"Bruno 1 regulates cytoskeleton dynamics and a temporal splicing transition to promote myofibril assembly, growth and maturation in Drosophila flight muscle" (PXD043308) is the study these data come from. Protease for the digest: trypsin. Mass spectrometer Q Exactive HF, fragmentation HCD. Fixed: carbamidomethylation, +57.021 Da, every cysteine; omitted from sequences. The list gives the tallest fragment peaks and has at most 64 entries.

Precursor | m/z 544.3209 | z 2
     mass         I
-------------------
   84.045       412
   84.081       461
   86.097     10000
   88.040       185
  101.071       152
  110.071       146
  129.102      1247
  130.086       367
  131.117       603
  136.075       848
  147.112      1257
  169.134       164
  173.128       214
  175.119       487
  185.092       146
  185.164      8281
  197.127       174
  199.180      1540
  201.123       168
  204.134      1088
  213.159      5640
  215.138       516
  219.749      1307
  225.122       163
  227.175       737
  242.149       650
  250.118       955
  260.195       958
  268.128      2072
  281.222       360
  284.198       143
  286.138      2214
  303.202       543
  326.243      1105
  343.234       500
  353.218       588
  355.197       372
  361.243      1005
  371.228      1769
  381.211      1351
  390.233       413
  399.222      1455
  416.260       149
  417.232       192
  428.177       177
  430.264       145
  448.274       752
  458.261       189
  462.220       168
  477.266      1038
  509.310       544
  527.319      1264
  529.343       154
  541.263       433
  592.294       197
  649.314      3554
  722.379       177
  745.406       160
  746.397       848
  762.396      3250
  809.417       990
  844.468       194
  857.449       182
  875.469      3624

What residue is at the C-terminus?
It is lysine (K).

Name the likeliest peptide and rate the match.
VIILGDSSVGK [confident]

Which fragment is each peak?
84.081  imm(K-NH3)
86.097  imm(L/I)
88.040  imm(D)
129.102  y1-H2O
130.086  y1-NH3
147.112  y1
185.164  a2
199.180  internal-II-CO
204.134  y2
213.159  b2
227.175  internal-II
284.198  internal-ILG
286.138  internal-LGD
303.202  y3
326.243  b3
390.233  y4
399.222  internal-ILGD
477.266  y5
592.294  y6
649.314  y7
762.396  y8

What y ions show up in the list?
y1, y2, y3, y4, y5, y6, y7 and y8.

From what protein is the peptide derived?
Ras-related protein Rab7 (Rab7, O76742), residues 11 to 21.

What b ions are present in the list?
b2 and b3.

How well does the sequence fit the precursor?
The calculated m/z equals 544.3215; accordingly, the error equals -1.1 ppm.